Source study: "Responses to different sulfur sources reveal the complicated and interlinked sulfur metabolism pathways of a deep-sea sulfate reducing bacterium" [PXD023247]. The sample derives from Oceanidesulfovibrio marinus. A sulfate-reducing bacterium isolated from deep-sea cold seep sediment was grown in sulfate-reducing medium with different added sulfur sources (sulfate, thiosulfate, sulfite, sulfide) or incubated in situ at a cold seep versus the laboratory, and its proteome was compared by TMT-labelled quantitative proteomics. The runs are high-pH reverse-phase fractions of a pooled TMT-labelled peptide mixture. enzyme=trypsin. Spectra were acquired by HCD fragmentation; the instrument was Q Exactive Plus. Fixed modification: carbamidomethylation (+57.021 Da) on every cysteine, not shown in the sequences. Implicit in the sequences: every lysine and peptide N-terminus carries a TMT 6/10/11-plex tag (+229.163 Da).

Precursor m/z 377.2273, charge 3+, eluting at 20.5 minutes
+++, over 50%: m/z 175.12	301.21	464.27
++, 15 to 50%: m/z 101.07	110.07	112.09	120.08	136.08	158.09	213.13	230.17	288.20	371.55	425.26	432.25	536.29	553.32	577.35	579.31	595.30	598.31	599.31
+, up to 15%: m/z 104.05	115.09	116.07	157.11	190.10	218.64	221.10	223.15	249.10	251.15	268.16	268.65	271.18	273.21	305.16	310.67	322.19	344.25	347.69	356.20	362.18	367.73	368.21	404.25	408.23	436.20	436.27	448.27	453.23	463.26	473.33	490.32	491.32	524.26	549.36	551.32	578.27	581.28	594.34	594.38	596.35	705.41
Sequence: AYLQHLR, 99%
Elemental formula: C49[13C]4H85N14[15N]O12
Calculated mass: 1128.6607 Da
Error: -0.5 ppm
Source protein: Uncharacterized protein (E8L03_11140, A0ABX6NH35)
Organism: Oceanidesulfovibrio marinus
Observed mass: 1128.660 Da
What each peak is: 175.12 is y1 +R; 288.20 is y2 +L; 425.26 is y3 +H; 213.13 is y3(2+); 553.32 is y4 +Q; 301.21 is b1 +A; 464.27 is b2 +Y; 577.35 is b3 +L; 705.41 is b4 +Q; 157.11 is y1-H2O; 158.09 is y1-NH3; 271.18 is y2-NH3; 408.23 is y3-NH3; 536.29 is y4-NH3; 268.65 is y4-NH3(2+); 273.21 is a1; 436.27 is a2; 549.36 is a3; 371.55 is prec-NH3(3+); 223.15 is internal HL-CO; 251.15 is internal HL; 101.07 is Imm-Q; 110.07 is Imm-H; 112.09 is Imm-R-NH3; 136.08 is Imm-Y; 230.17 is cleaved tag